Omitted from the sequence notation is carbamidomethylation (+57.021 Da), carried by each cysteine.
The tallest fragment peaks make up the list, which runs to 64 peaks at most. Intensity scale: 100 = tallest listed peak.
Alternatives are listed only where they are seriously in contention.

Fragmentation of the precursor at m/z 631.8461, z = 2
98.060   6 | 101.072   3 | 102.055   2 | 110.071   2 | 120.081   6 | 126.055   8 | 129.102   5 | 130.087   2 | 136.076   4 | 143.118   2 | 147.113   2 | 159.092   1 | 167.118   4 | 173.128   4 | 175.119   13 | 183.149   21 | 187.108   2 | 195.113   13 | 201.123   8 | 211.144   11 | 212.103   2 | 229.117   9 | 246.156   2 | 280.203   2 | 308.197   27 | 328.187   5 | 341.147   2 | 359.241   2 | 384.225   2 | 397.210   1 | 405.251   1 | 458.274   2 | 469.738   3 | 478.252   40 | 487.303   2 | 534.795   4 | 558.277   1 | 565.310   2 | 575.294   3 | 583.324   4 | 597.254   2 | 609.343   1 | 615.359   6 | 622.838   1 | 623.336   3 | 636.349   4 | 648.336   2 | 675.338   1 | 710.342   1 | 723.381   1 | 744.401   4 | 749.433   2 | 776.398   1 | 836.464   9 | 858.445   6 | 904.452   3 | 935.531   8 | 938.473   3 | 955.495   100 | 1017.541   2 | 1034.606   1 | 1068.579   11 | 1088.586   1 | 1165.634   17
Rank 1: PPIPNEQQLAR (confidence 99%)
PTMs: none
Elemental formula: C55H91N17O17
Monoisotopic mass: 1261.6779 Da
Mass error: -0.2 ppm
Matched intensity: 75%
Bonds covered: 10 of 10
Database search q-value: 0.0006
Species: Homo sapiens
Cleavage: one end was not made by the enzyme
Stretches of unproven order: none
Annotation: 175.119 = y1, 246.156 = y2, 359.241 = y3, 487.303 = y4, 615.359 = y5, 744.401 = y6, 858.445 = y7, 955.495 = y8, 478.252 = y8++, 1068.579 = y9, 534.795 = y9++, 1165.634 = y10, 583.324 = y10++, 195.113 = b2, 308.197 = b3, 405.251 = b4, 648.336 = b6, 776.398 = b7, 904.452 = b8, 1017.541 = b9, 1088.586 = b10, 938.473 = y8-NH3, 469.738 = y8-NH3++, 167.118 = a2, 280.203 = a3, 622.838 = p-H2O++, 623.336 = p-NH3++, 183.149 = int PI-CO, 211.144 = int PI, 212.103 = int PN, 341.147 = int PNE, 101.072 = Imm-Q, 102.055 = Imm-E

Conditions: Derived from Homo sapiens. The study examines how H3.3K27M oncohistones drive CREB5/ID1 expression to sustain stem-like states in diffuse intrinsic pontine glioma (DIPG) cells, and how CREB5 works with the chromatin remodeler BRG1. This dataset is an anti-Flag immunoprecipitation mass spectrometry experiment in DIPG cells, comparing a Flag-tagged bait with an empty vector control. enzyme=trypsin. MS instrument: Q Exactive HF | fragmentation: HCD.